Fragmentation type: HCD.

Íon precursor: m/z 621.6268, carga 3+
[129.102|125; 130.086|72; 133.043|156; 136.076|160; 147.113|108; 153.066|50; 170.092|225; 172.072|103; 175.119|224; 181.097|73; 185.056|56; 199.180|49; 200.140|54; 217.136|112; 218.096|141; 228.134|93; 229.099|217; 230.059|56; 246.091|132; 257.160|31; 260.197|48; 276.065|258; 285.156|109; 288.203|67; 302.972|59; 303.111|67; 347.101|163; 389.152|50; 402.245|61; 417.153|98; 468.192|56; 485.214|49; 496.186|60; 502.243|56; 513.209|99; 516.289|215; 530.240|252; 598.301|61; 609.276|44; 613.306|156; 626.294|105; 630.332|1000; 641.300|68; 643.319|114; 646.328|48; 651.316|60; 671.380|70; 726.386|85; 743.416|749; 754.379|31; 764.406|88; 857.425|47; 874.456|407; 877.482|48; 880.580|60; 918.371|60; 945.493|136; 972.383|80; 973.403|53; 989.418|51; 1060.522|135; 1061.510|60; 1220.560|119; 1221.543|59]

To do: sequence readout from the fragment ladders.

At charge 3+, a precursor m/z of 621.6268 gives a neutral mass of 1861.859 Da.

Take water plus a proton (19.018) as the start and read the y series from the C-terminus:
y1 175.119: +156.101 = R
y2 288.203: +113.084 = L/I
y3 402.245: +114.042 = N
y4 516.289: +114.044 = N
y5 630.332: +114.043 = N
y6 743.416: +113.084 = L/I
y7 874.456: +131.040 = M
y8 945.493: +71.037 = A
y9 1060.522: +115.029 = D
y10 1220.560: +160.038 = C(+57.02)
Remainder from the last y ion to MH+: 642.31 = a gap (residues unknown)

From the N-terminus, the b series, with one proton (1.007) as its origin:
b2 246.091: +245.084 = a gap (could be M + N, in either order)
b3 303.111: +57.020 = G
b4 417.153: +114.042 = N
b5 530.240: +113.087 = L/I
b6 643.319: +113.079 = L/I
b 989.418: +346.099 = a gap (could be C(+57.02) + W, in either order)

From these steps alone: {245.084}GNLLC[+57.0215]DAMLNNNLR. Any L could be I.

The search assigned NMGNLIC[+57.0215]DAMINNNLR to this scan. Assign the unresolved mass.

245.084 Da is NM, whose residues add up to 245.083.
Calculated mass 1861.860 Da; observed 1861.859 Da.

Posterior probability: 0.99
Matched peaks:
immonium C(cam)	133.043
GN internal	172.072
y1	175.119
NL-CO internal	200.140
a2	218.096
NL internal	228.134
b2	246.091
C[+57.0215]D internal	276.065
GNL internal	285.156
y2	288.203
b3	303.111
C[+57.0215]DA internal	347.101
IC[+57.0215]D internal	389.152
y3	402.245
b4	417.153
a5	502.243
b5-NH3	513.209
y4	516.289
b5	530.240
y5-NH3	613.306
b6-NH3	626.294
y5	630.332
b6	643.319
y6-NH3	726.386
y6	743.416
y7-NH3	857.425
y7	874.456
y8	945.493
b9-NH3	972.383
b9	989.418
y9	1060.522
y10	1220.560